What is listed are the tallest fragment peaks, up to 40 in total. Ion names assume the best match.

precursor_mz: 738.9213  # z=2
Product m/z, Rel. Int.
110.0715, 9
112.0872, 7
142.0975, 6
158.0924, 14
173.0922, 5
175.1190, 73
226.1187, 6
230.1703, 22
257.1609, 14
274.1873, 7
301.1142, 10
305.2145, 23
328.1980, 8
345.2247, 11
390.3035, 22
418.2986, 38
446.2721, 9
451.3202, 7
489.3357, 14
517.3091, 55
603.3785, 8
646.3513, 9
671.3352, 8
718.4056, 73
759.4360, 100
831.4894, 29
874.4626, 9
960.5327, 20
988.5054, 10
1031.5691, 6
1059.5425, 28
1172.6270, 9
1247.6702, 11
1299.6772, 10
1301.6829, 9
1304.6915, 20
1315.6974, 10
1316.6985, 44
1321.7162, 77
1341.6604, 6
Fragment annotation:
175.12: y1
274.19: y2
345.22: y3
446.27: y4
517.31: y5
646.35: y6
759.44: y7
874.46: y8
988.51: y9
1059.54: y10
418.30: b1
489.34: b2
603.38: b3
718.41: b4
831.49: b5
960.53: b6
1031.57: b7
158.09: y1-NH3
257.16: y2-NH3
328.20: y3-NH3
390.30: a1
173.09: AT internal
301.11: AND internal
112.09: immonium R-NH3
305.21: cleaved tag
Candidates, best first:
1) [TMTpro]-LANDIEATAVR 99%
PTMs: a TMTpro tag on the N-terminus
Elemental formula: C57[13C]7H110N16[15N]2O21
Calculated mass: 1475.8268 Da
Error: +0.8 ppm
Explained intensity: 70%
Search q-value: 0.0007
Species: Homo sapiens
Stretches of unproven order: none

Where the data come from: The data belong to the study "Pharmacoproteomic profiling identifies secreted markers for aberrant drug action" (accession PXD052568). Origin (species): Homo sapiens. Secretome or cell samples prepared by SP3 with trypsin/LysC digestion, TMT or TMTpro labelling, and high-pH reversed-phase fractionation. Nano-LC C18 (50 cm) separation, data-dependent HCD on Q Exactive or Orbitrap Fusion Lumos. Cleavage enzyme: trypsin.